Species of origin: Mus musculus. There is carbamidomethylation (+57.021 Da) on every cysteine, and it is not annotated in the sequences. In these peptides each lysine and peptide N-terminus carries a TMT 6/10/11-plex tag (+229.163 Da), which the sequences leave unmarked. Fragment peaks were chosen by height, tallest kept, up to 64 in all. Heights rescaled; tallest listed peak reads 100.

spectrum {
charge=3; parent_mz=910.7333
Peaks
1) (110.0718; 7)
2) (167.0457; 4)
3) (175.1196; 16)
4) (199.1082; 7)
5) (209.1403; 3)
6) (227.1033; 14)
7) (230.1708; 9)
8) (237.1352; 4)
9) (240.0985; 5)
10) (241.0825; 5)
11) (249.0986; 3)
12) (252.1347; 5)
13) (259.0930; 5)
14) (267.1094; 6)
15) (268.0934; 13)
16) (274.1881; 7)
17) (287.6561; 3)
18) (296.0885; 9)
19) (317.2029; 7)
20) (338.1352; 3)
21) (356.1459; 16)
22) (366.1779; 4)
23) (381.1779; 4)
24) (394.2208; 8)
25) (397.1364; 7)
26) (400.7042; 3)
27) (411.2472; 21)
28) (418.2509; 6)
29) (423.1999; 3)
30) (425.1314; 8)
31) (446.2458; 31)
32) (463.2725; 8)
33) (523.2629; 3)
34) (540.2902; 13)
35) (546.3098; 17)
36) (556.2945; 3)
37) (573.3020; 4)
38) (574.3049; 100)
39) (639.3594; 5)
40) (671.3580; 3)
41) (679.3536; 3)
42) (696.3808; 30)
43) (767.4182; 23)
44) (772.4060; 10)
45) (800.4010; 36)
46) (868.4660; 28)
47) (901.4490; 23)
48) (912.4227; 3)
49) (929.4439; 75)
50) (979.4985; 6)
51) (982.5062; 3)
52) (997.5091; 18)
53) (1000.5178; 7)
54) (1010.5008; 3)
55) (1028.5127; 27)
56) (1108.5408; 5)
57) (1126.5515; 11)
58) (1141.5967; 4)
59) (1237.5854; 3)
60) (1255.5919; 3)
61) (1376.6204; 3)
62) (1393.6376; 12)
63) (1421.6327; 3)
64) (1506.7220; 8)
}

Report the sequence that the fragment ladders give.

A precursor at m/z 910.7333 with charge 3+ means a neutral mass of 2729.178 Da.

Here is the y series, read from the C-terminus and starting from water plus a proton (19.018):
y1 175.1196: +156.1018 = R
y2 274.1881: +99.0685 = V
y3 411.2472: +137.0591 = H
y4 540.2902: +129.0430 = E
y5 639.3594: +99.0692 = V
y6 696.3808: +57.0214 = G
y7 767.4182: +71.0374 = A
y8 868.4660: +101.0478 = T
y9 997.5091: +129.0431 = E
y10 1126.5515: +129.0424 = E
y11 1255.5919: +129.0404 = E
From the end of the y ladder to the whole peptide (MH+): 1474.59 = a gap (residues unknown)

b-ion ladder, read starting at the N-terminus, from a single proton (1.007):
b1 317.2029: +316.1956 = S with the terminal +229.16
b2 446.2458: +129.0429 = E
b3 574.3049: +128.0591 = Q
b4 671.3580: +97.0531 = P
b5 800.4010: +129.0430 = E
b6 929.4439: +129.0429 = E
b7 1028.5127: +99.0688 = V
b8 1141.5967: +113.0840 = L/I

The complement of y 1255.5919 lies 334.00 from b 1141.5967: a gap (residues unknown)

So far the sequence reads SEQPEEVL<334.00>EEETAGVEHVR, with masses in place of the unread parts. L = Leu or Ile.

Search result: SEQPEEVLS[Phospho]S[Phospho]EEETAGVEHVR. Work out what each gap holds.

- S[Phospho]S[Phospho]: calculated 333.997, observed 334.00
The whole peptide comes to 2729.167 Da, against 2729.178 measured.

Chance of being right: 0.99
Marked peaks: 110.07 is imm H, 175.12 is y1, 199.11 is internal-PE-CO, 209.14 is internal-HV-CO, 227.10 is internal-PE, 230.17 is cleaved tag, 237.14 is internal-HV, 241.08 is internal-EE-H2O, 249.10 is internal-EH-H2O, 259.09 is internal-EE, 267.11 is internal-EH, 274.19 is y2, 317.20 is b1, 338.14 is internal-PEE-H2O, 356.15 is internal-PEE, 366.18 is internal-VEH, 394.22 is y3-NH3, 411.25 is y3, 418.25 is a2, 423.20 is internal-GVEH, 446.25 is b2, 523.26 is y4-NH3, 540.29 is y4, 546.31 is a3, 556.29 is b3-H2O, 574.30 is b3, 639.36 is y5, 671.36 is b4, 679.35 is y6-NH3, 696.38 is y6, 767.42 is y7, 772.41 is a5, 800.40 is b5, 868.47 is y8, 901.45 is a6, 912.42 is b6-NH3, 929.44 is b6, 979.50 is y9-H2O, 997.51 is y9, 1000.52 is a7, 1010.50 is b7-H2O, 1028.51 is b7, 1108.54 is y10-H2O, 1126.55 is y10, 1141.60 is b8, 1237.59 is y11-H2O, 1255.59 is y11